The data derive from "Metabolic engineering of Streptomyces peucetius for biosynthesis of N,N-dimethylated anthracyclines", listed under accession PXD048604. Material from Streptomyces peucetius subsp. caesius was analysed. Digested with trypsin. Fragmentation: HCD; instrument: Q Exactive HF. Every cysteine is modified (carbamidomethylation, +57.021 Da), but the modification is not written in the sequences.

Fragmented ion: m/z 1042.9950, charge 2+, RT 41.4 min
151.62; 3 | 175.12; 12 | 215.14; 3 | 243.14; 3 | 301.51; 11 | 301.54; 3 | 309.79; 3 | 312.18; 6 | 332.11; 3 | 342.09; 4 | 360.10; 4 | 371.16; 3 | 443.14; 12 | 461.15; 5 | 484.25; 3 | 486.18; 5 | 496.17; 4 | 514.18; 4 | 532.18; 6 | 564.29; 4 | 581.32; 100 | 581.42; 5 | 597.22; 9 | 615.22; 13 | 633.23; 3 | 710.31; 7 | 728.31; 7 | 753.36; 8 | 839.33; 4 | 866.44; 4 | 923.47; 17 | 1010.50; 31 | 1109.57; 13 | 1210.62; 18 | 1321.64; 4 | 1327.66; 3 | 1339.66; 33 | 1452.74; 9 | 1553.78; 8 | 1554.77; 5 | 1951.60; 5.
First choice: EDDTATIETVSGLGDPATHR, 0.99
Mods: none | Chemical formula: C85H137N25O36 | Calculated mass: 2083.9658 Da | Mass error: +4.6 ppm | Bond coverage: 14 of 19 | Precursor neutral mass: 2083.975 Da
Peak identities:
y(1): 175.12
internal TI: 215.14
internal IE: 243.14
y(2): 312.18
a(3): 332.11
b(3)-H2O: 342.09
b(3): 360.10
b(4)-H2O: 443.14
b(4): 461.15
b(5)-H2O: 514.18
b(5): 532.18
y(5)-NH3: 564.29
y(5): 581.32
b(6)-H2O: 615.22
b(6): 633.23
b(7)-H2O: 728.31
y(7): 753.36
y(8): 866.44
y(9): 923.47
y(10): 1010.50
y(11): 1109.57
y(12): 1210.62
y(13)-H2O: 1321.64
y(13): 1339.66
y(14): 1452.74
y(15): 1553.78